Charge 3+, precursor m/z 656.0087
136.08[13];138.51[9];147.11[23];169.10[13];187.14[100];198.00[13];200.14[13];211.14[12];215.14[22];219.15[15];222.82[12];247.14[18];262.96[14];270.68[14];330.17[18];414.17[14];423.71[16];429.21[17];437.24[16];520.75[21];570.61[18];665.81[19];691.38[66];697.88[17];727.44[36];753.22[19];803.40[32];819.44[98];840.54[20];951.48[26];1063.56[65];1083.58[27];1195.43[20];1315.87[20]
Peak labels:
147.11	y(1)+
187.14	y(3)++
215.14	b(2)+
330.17	b(3)+
691.38	y(6)+
819.44	y(7)+
1063.56	y(9)+
Rank 1: TIDSVTSAQMLQGC[Carbamidomethyl]TILK 90%
Theoretical neutral mass: 1964.9911 Da
Mass error: +6.7 ppm
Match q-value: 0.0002
Source protein: Insulin-like growth factor 1 receptor (Igf1r, Q60751)
Taxon: Mus musculus
Neutral mass: 1965.004 Da
Residues whose order the peaks leave open: T1-I2, S4-Q9, M10-L11, G13-T15

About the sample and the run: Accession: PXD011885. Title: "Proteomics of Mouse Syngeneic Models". Derived from Mus musculus. The proteins underwent trypsin digestion. MS/MS on Q Exactive, fragmentation by HCD.